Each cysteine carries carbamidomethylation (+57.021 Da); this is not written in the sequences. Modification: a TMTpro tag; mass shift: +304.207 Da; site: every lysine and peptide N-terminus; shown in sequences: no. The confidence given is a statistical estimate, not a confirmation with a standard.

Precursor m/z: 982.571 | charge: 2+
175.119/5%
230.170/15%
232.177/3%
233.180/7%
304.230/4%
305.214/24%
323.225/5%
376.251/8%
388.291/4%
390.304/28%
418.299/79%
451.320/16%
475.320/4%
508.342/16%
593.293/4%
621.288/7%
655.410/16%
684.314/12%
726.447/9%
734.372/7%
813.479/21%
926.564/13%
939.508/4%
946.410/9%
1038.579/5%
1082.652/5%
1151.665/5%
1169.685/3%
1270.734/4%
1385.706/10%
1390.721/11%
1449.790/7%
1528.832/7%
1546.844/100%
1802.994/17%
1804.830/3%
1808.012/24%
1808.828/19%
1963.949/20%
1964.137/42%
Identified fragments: 305.214 is whole tag | 390.304 is a1 | 418.299 is b1 | 451.320 is y1 | 508.342 is y2 | 621.288 is internal P[+15.9949]YTSGV | 655.410 is y3 | 726.447 is y4 | 813.479 is y5 | 926.564 is y6 | 939.508 is b6 | 1038.579 is b7 | 1082.652 is y8 | 1151.665 is b8 | 1169.685 is y9 | 1270.734 is y10 | 1528.832 is y12-H2O | 1546.844 is y12 | 1964.137 is precursor
Call: LP[+15.9949]YTSGVISAFGK
Est. probability: 0.55
Observed mass: 1963.127 Da

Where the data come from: This one is from Python bivittatus. Experimental condition: material: heart ventricle tissue; mixed: pooled feeding timepoints (TMT multiplex). Cleaved with trypsin. Which instrument? Q Exactive HF-X. Where isotope peaks gave a fragment's charge, it was converted to its singly charged m/z.